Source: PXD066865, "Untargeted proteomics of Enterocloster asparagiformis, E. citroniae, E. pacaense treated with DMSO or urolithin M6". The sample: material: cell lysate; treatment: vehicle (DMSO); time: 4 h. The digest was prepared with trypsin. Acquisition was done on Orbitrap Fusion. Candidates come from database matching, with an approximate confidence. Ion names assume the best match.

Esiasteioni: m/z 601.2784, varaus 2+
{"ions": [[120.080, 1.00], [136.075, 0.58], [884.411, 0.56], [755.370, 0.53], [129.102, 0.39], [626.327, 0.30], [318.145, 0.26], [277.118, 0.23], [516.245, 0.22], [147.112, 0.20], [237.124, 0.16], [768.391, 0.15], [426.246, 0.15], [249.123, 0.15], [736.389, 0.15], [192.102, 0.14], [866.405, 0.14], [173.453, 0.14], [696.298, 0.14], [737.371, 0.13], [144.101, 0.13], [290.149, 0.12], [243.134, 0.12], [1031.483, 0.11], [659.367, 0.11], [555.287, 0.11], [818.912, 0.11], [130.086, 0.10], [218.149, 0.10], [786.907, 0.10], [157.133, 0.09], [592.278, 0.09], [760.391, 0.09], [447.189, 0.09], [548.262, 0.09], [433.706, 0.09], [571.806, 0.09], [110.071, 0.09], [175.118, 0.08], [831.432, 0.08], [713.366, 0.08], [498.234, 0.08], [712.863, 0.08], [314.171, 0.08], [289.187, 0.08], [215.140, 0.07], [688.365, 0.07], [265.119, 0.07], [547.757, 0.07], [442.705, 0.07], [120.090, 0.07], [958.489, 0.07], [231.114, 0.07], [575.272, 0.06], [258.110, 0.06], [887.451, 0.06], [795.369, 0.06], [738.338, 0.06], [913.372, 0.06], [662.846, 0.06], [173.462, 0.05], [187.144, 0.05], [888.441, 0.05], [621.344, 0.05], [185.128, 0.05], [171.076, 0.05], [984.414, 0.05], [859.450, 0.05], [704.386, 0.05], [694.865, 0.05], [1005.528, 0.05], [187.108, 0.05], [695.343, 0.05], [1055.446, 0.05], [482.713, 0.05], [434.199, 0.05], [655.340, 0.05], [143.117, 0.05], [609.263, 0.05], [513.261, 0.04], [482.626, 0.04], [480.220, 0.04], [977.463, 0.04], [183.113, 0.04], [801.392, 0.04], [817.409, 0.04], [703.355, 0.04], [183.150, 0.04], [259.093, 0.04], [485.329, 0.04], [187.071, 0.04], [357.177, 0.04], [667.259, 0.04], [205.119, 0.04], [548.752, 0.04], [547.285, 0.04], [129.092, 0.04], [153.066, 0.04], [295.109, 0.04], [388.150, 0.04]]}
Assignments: 147.112 -> y1; 218.149 -> y2; 289.187 -> y3; 426.246 -> y4; 555.287 -> y5; 626.327 -> y6; 755.370 -> y7; 884.411 -> y8; 442.705 -> y8^2; 1031.483 -> y9; 516.245 -> y9^2; 171.076 -> b2; 318.145 -> b3; 447.189 -> b4; 913.372 -> b8; 984.414 -> b9; 1055.446 -> b10; 129.102 -> y1-H2O; 130.086 -> y1-NH3; 737.371 -> y7-H2O; 738.338 -> y7-NH3; 866.405 -> y8-H2O; 433.706 -> y8-H2O^2; 434.199 -> y8-NH3^2; 153.066 -> b2-H2O; 290.149 -> a3; 592.278 -> precursor-H2O^2; 249.123 -> int FE-CO; 259.093 -> int EE; 277.118 -> int FE; 110.071 -> imm(H); 120.080 -> imm(F)
Proposed sequence: [Formyl]-AAFEEAEHAAK
Probability: 85%
Not ruled out: other (confidence 15%)
PTMs: formylation on the N-terminus
Monoisotopic mass: 1200.5411 Da
Precursor mass error: +0.9 ppm
Matched intensity: 52%
Bond coverage: 9 of 10
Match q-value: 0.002
Neutral mass: 1200.542 Da
Stretches of unproven order: A1-A2